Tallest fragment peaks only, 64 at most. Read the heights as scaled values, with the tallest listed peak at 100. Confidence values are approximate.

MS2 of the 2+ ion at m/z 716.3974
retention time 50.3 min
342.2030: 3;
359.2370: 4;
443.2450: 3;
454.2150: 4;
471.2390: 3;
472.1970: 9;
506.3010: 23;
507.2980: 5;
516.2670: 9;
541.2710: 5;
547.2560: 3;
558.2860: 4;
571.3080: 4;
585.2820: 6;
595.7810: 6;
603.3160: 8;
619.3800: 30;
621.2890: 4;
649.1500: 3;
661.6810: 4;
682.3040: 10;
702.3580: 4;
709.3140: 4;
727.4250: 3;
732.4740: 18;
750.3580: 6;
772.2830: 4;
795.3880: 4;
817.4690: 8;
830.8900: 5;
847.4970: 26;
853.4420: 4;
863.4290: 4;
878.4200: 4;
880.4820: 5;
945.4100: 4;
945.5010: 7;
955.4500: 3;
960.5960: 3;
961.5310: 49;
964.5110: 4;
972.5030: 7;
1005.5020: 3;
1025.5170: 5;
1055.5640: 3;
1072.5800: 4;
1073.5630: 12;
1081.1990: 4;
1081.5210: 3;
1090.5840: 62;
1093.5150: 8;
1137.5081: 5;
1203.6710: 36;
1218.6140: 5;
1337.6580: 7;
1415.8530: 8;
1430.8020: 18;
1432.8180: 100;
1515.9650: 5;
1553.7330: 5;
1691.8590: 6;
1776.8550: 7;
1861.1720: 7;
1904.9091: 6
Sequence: EVIENDLLFIAR
Chance of being right: 99%
Molecular formula: C65H106N16O20 | Monoisotopic mass: 1430.7769 Da | Mass error: +2.3 ppm | Protein's organism: Homo sapiens | Neutral mass: 1430.780 Da
Peak annotations:
342.2030: 3 (b(3));
359.2370: 4 (y(3));
443.2450: 3 (a(4));
454.2150: 4 (unknown);
471.2390: 3 (b(4));
472.1970: 9 (internal IEND);
506.3010: 23 (y(4));
507.2980: 5 (y(4)+i);
516.2670: 9 (unknown);
541.2710: 5 (unknown);
547.2560: 3 (unknown);
558.2860: 4 (unknown);
571.3080: 4 (unknown);
585.2820: 6 (b(5));
595.7810: 6 (unknown);
603.3160: 8 (unknown);
619.3800: 30 (y(5));
621.2890: 4 (unknown);
649.1500: 3 (unknown);
661.6810: 4 (unknown);
682.3040: 10 (b(6)-H2O);
702.3580: 4 (unknown);
709.3140: 4 (unknown);
727.4250: 3 (unknown);
732.4740: 18 (y(6));
750.3580: 6 (unknown);
772.2830: 4 (unknown);
795.3880: 4 (b(7)-H2O);
817.4690: 8 (unknown);
830.8900: 5 (unknown);
847.4970: 26 (y(7));
853.4420: 4 (unknown);
863.4290: 4 (unknown);
878.4200: 4 (unknown);
880.4820: 5 (unknown);
945.4100: 4 (unknown);
945.5010: 7 (unknown);
955.4500: 3 (unknown);
960.5960: 3 (unknown);
961.5310: 49 (y(8));
964.5110: 4 (unknown);
972.5030: 7 (unknown);
1005.5020: 3 (unknown);
1025.5170: 5 (unknown);
1055.5640: 3 (b(9)-H2O);
1072.5800: 4 (y(9)-H2O);
1073.5630: 12 (b(9));
1081.1990: 4 (unknown);
1081.5210: 3 (unknown);
1090.5840: 62 (y(9));
1093.5150: 8 (unknown);
1137.5081: 5 (unknown);
1203.6710: 36 (y(10));
1218.6140: 5 (unknown);
1337.6580: 7 (unknown);
1415.8530: 8 (unknown);
1430.8020: 18 (unknown);
1432.8180: 100 (unknown);
1515.9650: 5 (unknown);
1553.7330: 5 (unknown);
1691.8590: 6 (unknown);
1776.8550: 7 (unknown);
1861.1720: 7 (unknown);
1904.9091: 6 (unknown)

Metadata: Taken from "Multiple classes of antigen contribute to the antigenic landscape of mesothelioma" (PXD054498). Derived from Homo sapiens. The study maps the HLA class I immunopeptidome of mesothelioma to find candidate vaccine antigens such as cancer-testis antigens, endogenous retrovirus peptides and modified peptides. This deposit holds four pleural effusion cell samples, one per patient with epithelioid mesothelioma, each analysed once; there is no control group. Conditions of this sample: material: pleural effusion cells; clinical group: epithelioid malignant pleural mesothelioma; extract: HLA class I peptides (W6/32 immunoprecipitation). The peptides were not produced by a protease digestion step. Source instrument: Bruker Daltonics timsTOF series.